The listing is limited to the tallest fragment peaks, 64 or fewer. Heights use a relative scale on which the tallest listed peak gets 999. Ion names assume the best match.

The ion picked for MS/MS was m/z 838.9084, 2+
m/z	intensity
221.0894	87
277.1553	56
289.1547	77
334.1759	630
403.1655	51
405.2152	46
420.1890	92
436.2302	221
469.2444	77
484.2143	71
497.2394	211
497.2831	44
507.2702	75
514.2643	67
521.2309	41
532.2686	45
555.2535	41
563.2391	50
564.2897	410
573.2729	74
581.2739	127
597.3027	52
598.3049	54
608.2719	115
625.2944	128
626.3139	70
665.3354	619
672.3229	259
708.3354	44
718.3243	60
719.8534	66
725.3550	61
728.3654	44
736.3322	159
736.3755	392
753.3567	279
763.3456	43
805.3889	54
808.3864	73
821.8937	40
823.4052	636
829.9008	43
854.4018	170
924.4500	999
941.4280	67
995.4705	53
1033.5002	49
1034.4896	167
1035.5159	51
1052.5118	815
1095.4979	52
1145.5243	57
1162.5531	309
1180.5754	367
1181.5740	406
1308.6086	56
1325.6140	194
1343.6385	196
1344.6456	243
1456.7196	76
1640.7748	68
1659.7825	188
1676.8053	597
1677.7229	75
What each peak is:
924.4500,y9
1052.5118,y10
823.4052,y8
334.1759,b3
665.3354,y6
1676.8053,parent
564.2897,y5
1181.5740,y11 isotope
736.3755,y7
1180.5754,y11
1162.5531,y11-H2O
753.3567,b6
672.3229,y12^2+
1344.6456,y12 isotope
436.2302,y3
497.2394,b4
1343.6385,y12
1325.6140,y12-H2O
854.4018,b7
1034.4896,y10-H2O
736.3322,b6-NH3
625.2944,b5
608.2719,b5-NH3
420.1890,internal YQQ
221.0894,b2
469.2444,a4
1456.7196,y13
507.2702,y4
941.4280,b8
719.8534,y13-H2O^2+
277.1553,internal YI
805.3889,y8-H2O
597.3027,a5
1095.4979,b10-H2O
405.2152,internal IYQ
829.9008,parent-H2O^2+
Ranking:
#1 GYIYQQTSATGAFNR [almost certain, 99%]
Calculated mass: 1675.7954 Da
Precursor mass error: +4.1 ppm
From protein: Uncharacterized protein (CCNA_00398, A0A0H3C6R0)
Protein's organism: Caulobacter vibrioides
Residues the ladder does not order: G1-Y2, F13-R15

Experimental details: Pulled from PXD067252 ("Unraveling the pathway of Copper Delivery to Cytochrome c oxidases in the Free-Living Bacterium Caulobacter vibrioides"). Sample species: Caulobacter vibrioides NA1000. Washed cell pellets lysed by pressure disruption with 0.01% SDS; FASP with DTT/iodoacetamide and overnight trypsin digestion; nanoElute C18 25 cm nano-LC coupled to timsTOF Pro, DDA-PASEF, Mascot search. Recorded for this sample: strain: NA1000; material: whole cells. enzyme=trypsin. Spectra were acquired on timsTOF Pro.